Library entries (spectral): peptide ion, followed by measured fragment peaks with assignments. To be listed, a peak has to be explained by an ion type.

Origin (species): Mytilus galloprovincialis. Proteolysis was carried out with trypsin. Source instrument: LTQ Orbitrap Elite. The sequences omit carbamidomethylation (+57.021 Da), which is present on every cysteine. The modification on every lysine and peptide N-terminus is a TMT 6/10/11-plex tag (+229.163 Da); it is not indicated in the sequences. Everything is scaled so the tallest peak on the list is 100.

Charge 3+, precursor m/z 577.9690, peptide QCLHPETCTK
110.070; 41 imm. H
227.102; 31 PE internal
230.170; 74 intact tag
376.275; 31 y1
477.324; 32 y2
518.259; 100 b2
603.348; 47 a3
631.343; 77 b3
637.352; 33 y3
738.401; 44 y4
740.408; 41 a4
768.400; 38 b4
964.495; 54 y6
Assignment confidence: 0.99

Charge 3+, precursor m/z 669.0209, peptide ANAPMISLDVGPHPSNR
110.071; 22 imm. H
173.128; 8 IS-CO internal
175.118; 8 y1
201.123; 5 IS internal
207.123; 8 PH-CO internal
229.100; 3 PM internal
230.170; 41 intact tag
235.118; 13 PH internal
273.213; 4 a1
292.140; 14 GPH internal
301.207; 5 b1
359.167; 3 y3-NH3
415.249; 24 b2
456.219; 11 y4-NH3
458.292; 20 a3
473.246; 58 y4
486.287; 100 b3
583.340; 11 b4
593.276; 5 y5-NH3
610.303; 9 y5
686.384; 25 a5
707.357; 25 y6
714.380; 99 b5
747.353; 9 y7-NH3
764.378; 44 y7
799.471; 12 a6
827.465; 17 b6
846.419; 6 y8-NH3
863.446; 31 y8
896.484; 13 b7-H2O
914.496; 23 b7
978.473; 33 y9
1091.558; 14 y10
1142.604; 29 b9
1178.584; 28 y11
Assignment confidence: 0.99